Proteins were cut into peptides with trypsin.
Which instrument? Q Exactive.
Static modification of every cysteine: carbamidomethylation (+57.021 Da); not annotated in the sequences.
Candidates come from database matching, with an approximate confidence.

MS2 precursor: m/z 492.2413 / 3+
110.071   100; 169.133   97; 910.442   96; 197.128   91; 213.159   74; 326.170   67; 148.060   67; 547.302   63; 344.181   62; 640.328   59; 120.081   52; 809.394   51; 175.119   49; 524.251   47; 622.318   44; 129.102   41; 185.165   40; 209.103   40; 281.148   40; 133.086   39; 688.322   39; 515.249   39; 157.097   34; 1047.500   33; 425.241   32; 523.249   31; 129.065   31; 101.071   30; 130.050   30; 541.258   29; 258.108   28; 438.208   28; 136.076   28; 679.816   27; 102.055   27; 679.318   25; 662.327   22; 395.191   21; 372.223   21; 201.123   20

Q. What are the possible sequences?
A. VGAEAHTFDIMQR (prob. 99%)

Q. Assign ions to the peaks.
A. y1 +R = 175.119 | y4 +IMQ = 547.302 | y5 +D = 662.327 | y6 +F = 809.394 | y7 +T = 910.442 | y8 +H = 1047.500 | y8++ = 524.251 | y12++ = 688.322 | b2 +VG = 157.097 | y8-H2O++ = 515.249 | y12-H2O++ = 679.318 | a2 = 129.102 | int(GA) = 129.065 | int(AH) = 209.103 | int(GAE) = 258.108 | imm Q = 101.071 | imm E = 102.055 | imm H = 110.071 | imm F = 120.081 | y12-H2O++ isotope = 679.816

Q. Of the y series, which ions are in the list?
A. y1, y4, y5, y6, y7, y8 and y12.

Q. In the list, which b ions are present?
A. b2.